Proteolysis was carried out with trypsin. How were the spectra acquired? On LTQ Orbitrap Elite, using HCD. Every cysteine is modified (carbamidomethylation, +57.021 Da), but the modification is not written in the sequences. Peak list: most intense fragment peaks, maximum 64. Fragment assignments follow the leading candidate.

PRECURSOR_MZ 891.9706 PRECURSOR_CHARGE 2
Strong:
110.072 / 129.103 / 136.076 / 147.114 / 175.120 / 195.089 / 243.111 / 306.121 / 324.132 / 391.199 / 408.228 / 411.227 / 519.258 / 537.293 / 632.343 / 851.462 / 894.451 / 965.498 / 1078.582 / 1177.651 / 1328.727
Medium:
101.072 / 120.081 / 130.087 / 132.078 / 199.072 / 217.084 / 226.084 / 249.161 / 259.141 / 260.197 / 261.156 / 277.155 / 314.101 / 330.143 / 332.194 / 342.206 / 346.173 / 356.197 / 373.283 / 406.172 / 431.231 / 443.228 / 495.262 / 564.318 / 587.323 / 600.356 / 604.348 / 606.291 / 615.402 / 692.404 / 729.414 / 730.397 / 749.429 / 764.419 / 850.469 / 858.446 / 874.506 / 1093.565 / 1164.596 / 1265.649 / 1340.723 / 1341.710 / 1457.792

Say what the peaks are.
101.072 [immonium Q], 110.072 [immonium H], 136.076 [immonium Y], 175.120 [y1], 330.143 [int(SNQ)], 391.199 [int(QYV)], 406.172 [int(NQY)], 443.228 [b4], 537.293 [y4], 606.291 [b5], 764.419 [y7], 965.498 [y9], 1078.582 [y10], 1177.651 [y11], 1340.723 [y12]

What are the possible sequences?
LSNQYVINSGAVPHQR (0.99)
Probable second peptide in the scan: DTDSTTANETGPAITYK (2+), giving 147.114 [y1], 217.084 [b2], 411.227 [y3], 692.404 [y6], 749.429 [y7], 850.469 [y8], 1093.565 [y10], 1164.596 [y11], 1265.649 [y12]